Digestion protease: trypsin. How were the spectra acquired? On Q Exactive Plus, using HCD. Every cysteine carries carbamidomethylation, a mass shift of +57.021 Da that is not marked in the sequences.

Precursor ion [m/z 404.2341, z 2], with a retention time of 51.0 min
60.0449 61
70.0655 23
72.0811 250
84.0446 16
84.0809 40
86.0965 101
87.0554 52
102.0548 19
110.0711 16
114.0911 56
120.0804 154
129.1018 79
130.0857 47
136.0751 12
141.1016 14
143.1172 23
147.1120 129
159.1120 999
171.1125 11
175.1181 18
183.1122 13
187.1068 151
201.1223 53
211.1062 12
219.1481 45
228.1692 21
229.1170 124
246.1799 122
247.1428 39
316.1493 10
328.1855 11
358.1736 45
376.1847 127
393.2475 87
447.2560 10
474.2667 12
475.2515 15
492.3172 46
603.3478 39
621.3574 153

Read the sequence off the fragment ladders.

In neutral form, the 2+ precursor at m/z 404.2341 has a mass of 806.454 Da.

We read the y series from the C-terminus, starting from water plus a proton (19.018):
y1 147.1120: +128.0942 = K
y2 246.1799: +99.0679 = V
y3 393.2475: +147.0676 = F
y4 492.3172: +99.0697 = V
y5 621.3574: +129.0402 = E
Subtracting the last y ion from MH+: 186.10 = a mass that would fit S + V

Series: b; read from: N-terminus; start: a proton (1.007):
b2 187.1068: +186.0995 = a mass that would fit S + V
b3 316.1493: +129.0425 = E

Partial sequence: [gap 186.0995]EVFVK.

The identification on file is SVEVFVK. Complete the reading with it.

- SV: calculated 186.100, observed 186.0995
The whole peptide comes to 806.454 Da, against 806.454 measured.

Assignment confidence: 99%
Explained peaks: 60.0449 a1, 72.0811 immonium V, 84.0446 immonium E-18, 84.0809 immonium K-17, 102.0548 immonium E, 120.0804 immonium F, 129.1018 y1-18, 130.0857 y1-17, 147.1120 y1, 159.1120 a2, 187.1068 b2, 201.1223 VE-28 internal, 211.1062 VE-18 internal, 219.1481 VF-28 internal, 228.1692 y2-18, 229.1170 VE internal, 246.1799 y2, 247.1428 VF internal, 316.1493 b3, 328.1855 VEV internal, 358.1736 EVF-18 internal, 376.1847 EVF internal, 393.2475 y3, 475.2515 VEVF internal, 492.3172 y4, 603.3478 y5-18, 621.3574 y5